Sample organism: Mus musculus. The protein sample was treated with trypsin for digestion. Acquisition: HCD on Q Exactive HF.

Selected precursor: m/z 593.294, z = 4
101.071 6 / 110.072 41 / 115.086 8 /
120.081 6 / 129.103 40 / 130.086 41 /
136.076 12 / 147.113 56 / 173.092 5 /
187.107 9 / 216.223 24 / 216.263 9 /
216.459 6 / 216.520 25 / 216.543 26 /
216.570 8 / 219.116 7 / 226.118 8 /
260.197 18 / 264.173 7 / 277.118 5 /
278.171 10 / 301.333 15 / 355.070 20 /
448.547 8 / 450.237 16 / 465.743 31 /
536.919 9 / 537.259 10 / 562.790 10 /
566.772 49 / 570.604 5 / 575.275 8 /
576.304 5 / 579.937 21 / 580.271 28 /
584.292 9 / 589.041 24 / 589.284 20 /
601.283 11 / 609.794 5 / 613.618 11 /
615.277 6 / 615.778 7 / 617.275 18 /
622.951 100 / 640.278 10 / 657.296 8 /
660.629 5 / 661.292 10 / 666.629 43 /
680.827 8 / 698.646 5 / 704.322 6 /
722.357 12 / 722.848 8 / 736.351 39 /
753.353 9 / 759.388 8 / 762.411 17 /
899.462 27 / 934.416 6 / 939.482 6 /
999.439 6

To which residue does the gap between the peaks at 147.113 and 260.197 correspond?
Observed difference: 113.084. Matching residue: leucine or isoleucine (L/I). Residue mass: 113.084.

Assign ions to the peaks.
101.071,immonium Q
110.072,immonium H
129.103,y1-H2O
130.086,y1-NH3
136.076,immonium Y
147.113,y1
226.118,PQ internal
260.197,y2
278.171,b4^2+
448.547,b11^3+
450.237,y7^2+
465.743,b7^2+
536.919,b13^3+
562.790,y9^2+
566.772,b9^2+
579.937,b14^3+
580.271,b14^3+ iso1
589.041,precursor-NH3^4+
615.277,b10-NH3^2+
615.778,b10-NH3^2+ iso1
622.951,b15^3+
666.629,b16^3+
704.322,b17^3+
736.351,b12^2+
762.411,y6
899.462,y7
999.439,b16^2+

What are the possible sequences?
LRREPYDSDNPQHEEMLLK
Match confidence: 99%
Not ruled out: none

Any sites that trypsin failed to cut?
2: after R2 and R3.